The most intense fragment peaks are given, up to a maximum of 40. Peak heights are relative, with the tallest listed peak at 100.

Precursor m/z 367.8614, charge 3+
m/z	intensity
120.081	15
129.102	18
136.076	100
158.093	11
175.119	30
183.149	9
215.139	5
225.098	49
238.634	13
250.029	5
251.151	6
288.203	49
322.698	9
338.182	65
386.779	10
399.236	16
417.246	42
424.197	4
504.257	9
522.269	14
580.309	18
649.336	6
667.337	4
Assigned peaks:
y1 175.119
y2 288.203
y3 417.246
y4 580.309
y5 667.337
b2 225.098
b3 338.182
b5 522.269
y1-NH3 158.093
y3-H2O 399.236
y5-H2O 649.336
b5-H2O 504.257
int(HL) 251.151
imm Y 136.076
Rank 1: SHLPSYELR
Match confidence: high, 99%
Other contenders: none
Modified residues: none
Monoisotopic mass: 1100.5615 Da
Error: +0.8 ppm
Matched intensity: 82%
Bond coverage: 7 of 8

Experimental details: The sample derives from Homo sapiens. Conditions of this sample: strain: MDA-MB-231; material: cell lysate; extract: RNA pull-down with biotinylated antisense probe, on-bead tryptic digest. Digestion of the proteins employed trypsin. Note that the data were acquired on Orbitrap Exploris 480 with HCD fragmentation.